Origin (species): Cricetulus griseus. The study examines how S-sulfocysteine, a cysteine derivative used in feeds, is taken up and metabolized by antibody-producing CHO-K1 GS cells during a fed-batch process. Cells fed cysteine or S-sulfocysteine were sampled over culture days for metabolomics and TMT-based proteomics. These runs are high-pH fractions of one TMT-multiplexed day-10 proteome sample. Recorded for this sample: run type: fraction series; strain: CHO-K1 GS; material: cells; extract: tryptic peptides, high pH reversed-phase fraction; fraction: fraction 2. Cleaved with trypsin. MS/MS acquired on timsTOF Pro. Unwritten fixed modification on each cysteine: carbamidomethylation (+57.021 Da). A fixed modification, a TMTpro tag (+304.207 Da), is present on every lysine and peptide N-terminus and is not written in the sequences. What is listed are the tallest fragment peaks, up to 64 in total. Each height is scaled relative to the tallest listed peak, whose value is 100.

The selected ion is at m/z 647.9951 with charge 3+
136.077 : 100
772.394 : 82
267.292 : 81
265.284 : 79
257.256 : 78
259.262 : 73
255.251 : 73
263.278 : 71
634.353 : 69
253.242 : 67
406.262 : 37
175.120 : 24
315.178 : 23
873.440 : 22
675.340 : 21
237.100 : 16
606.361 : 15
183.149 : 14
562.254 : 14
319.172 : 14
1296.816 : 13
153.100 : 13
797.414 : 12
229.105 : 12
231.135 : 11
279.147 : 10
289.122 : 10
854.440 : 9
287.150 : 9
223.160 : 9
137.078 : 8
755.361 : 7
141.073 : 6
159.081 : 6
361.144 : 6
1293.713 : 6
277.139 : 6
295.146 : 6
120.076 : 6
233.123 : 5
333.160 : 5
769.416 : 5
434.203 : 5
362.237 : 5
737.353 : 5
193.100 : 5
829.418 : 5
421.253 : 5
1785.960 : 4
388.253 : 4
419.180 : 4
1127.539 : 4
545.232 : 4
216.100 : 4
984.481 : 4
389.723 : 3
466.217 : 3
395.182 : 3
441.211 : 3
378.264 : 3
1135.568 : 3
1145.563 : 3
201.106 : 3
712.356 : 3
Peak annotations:
mz,ion
175.12,y1+ +R
319.17,y3+ +GS
434.20,y4+ +D
562.25,y5+ +Q
675.34,y6+ +L
772.39,y7+ +P
873.44,y8+ +T
1145.56,y11+ +GSQ
406.26,b1+ +T
634.35,b3+ +PM
797.41,b4+ +Y
854.44,b5+ +G
545.23,y5-NH3+
755.36,y7-NH3+
984.48,y9-NH3+
1127.54,y11-H2O+
378.26,a1+
606.36,a3+
136.08,Imm-Y
Hits:
#1 TPMYGSQTPLQDGSR (confidence 0.99)
PTMs: only the fixed ones; Calculated monoisotopic mass: 1940.9587 Da; Matched intensity: 36%; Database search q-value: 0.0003; Precursor neutral mass: 1940.963 Da; Order not shown by the fragments: P2-M3, S6-Q7, G13-S14